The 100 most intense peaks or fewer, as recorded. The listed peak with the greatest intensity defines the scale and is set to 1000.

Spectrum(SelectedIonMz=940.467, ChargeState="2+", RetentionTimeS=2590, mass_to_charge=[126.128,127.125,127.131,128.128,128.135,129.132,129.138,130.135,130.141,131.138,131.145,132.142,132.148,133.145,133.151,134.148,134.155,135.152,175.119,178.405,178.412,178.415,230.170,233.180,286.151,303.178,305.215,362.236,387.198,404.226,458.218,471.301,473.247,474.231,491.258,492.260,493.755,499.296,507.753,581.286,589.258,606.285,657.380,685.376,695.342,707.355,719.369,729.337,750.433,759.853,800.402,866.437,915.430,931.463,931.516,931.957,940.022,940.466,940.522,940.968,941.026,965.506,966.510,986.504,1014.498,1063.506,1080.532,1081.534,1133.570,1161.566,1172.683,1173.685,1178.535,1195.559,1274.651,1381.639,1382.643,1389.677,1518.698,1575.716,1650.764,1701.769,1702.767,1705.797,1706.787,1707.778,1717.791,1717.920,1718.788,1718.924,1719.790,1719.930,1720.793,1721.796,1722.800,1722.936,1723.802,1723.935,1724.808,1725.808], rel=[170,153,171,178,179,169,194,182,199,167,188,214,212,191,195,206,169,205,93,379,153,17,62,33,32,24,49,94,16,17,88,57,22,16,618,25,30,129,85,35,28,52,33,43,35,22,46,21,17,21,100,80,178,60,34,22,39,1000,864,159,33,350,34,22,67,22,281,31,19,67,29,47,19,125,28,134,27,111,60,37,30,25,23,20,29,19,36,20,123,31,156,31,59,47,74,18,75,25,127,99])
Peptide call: [TMTpro]-GHWDDVFLDSTQR (99%)
PTMs: a TMTpro tag on the N-terminus | Protein: RNA polymerase II-associated protein 3 (RPAP3, Q9H6T3) | Taxon: Homo sapiens | Residues the ladder does not order: none
Marked peaks: y1 +R 175.119; y2 +Q 303.178; y3 +T 404.226; y4 +S 491.258; y5 +D 606.285; y6 +L 719.369; y7 +F 866.437; y8 +V 965.506; y9 +D 1080.532; y10 +D 1195.559; y11 +W 1381.639; y12 +H 1518.698; y12(2+) 759.853; b1 +[TMTpro]-G 362.236; b2 +H 499.296; b3 +W 685.376; b4 +D 800.402; b5 +D 915.430; b6 +V 1014.498; b6(2+) 507.753; b7 +F 1161.566; b7(2+) 581.286; b8 +L 1274.651; b9 +D 1389.677; b9(2+) 695.342; y2-17 286.151; y3-17 387.198; y4-18 473.247; y4-17 474.231; y5-17 589.258; y9-17 1063.506; y10-17 1178.535; a2 471.301; a3 657.380; a6 986.504; a7 1133.570; precursor-18(2+) 931.463; precursor(2+) 940.466; cleaved tag 305.215; tag reporter 126.128; tag reporter 127.125; tag reporter 127.131; tag reporter 128.128; tag reporter 128.135; tag reporter 129.132; tag reporter 129.138; tag reporter 130.135; tag reporter 130.141; tag reporter 131.138; tag reporter 131.145; tag reporter 132.142; tag reporter 132.148; tag reporter 133.145; tag reporter 133.151; tag reporter 134.148; tag reporter 134.155; tag reporter 135.152; y4+i 492.260; precursor-18(2+)+i 931.957; precursor(2+)+i 940.968; y8+i 966.510; y9+i 1081.534; y11+i 1382.643

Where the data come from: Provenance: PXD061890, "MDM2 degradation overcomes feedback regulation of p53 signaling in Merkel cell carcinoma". Taxon: Homo sapiens. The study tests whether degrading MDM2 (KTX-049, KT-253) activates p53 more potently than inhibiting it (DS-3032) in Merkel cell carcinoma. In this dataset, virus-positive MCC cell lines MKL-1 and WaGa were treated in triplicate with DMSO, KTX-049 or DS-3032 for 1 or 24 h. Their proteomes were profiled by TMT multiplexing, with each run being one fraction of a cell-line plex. The digestion used trypsin. Precursors were fragmented using HCD; instrument: Orbitrap Fusion Lumos.